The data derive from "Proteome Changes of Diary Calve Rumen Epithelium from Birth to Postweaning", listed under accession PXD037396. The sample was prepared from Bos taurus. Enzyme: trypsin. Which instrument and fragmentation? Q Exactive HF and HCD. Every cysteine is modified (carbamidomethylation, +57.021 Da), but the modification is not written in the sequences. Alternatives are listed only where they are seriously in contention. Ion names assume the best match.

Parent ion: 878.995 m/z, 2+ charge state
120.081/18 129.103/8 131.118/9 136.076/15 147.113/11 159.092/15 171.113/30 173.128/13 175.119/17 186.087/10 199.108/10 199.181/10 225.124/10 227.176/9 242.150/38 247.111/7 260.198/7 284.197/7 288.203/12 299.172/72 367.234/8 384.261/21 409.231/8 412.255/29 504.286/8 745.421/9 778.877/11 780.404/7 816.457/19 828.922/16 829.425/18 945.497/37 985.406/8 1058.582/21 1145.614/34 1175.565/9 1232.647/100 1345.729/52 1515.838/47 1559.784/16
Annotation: y1 +R (175.119) | y2 +L (288.203) | y6 (745.421) | y7 +A (816.457) | y8 +E (945.497) | y9 +I (1058.582) | y10 +S (1145.614) | y11 +S (1232.647) | y12 +I (1345.729) | y14 +GL (1515.838) | b2 +LQ (242.150) | b3 +G (299.172) | b4 +L (412.255) | b2-NH3 (225.124) | a4 (384.261) | internal-GL (171.113) | internal-QG (186.087) | internal-LI-CO (199.181) | internal-LI (227.176) | internal-GLI (284.197)
Ranking: {"LQGLISSIEAQLSELR": 0.50, "IQGLISSIEAQLSELR": 0.50}